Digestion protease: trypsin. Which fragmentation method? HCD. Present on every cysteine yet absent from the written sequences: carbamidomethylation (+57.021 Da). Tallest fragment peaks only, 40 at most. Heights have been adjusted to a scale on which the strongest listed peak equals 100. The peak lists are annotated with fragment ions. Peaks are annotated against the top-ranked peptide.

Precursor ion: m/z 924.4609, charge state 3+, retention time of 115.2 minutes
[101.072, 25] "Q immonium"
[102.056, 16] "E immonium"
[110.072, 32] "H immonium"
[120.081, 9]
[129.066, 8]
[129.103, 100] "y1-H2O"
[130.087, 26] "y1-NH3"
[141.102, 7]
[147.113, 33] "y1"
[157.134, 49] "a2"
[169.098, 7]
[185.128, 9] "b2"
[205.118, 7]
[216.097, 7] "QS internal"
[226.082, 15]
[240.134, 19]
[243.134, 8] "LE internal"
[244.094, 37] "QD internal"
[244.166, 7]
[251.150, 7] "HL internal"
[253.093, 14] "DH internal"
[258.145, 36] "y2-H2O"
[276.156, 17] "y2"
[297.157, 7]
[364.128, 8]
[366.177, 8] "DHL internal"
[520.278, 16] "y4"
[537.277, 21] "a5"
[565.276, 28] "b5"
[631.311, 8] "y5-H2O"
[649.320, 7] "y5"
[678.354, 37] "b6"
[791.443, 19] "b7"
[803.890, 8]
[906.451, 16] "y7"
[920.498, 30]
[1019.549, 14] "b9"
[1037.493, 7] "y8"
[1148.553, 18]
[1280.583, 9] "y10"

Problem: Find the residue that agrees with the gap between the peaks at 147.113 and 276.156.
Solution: The step is 129.043; glutamate (E) has residue mass 129.043 and matches it.

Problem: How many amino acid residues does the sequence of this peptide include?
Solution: Residue count: 23.

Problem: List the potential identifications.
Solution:
1. AIQDHLLEVEQSKDQMEKEMLEK - 99%